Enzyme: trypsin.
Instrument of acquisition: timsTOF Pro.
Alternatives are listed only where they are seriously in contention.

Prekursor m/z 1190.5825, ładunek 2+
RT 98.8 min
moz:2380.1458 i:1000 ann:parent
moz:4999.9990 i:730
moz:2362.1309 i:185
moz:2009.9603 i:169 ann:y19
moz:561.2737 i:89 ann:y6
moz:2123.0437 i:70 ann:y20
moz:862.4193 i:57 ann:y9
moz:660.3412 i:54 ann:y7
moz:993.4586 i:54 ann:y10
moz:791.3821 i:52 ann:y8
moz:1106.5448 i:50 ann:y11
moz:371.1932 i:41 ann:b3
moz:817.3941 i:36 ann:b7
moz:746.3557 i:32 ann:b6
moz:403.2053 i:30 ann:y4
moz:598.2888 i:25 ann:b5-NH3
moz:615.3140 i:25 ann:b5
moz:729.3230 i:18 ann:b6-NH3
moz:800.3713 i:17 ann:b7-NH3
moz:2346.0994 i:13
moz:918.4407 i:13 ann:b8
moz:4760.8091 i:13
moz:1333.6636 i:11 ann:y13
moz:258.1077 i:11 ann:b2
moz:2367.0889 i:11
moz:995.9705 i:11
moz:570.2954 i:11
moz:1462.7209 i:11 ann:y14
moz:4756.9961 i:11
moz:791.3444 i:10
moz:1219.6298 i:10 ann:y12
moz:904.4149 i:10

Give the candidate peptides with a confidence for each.
QELPFMATENIIMAMVSAGGNR
How sure: very high

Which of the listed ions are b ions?
b2, b3, b5, b6, b7 and b8.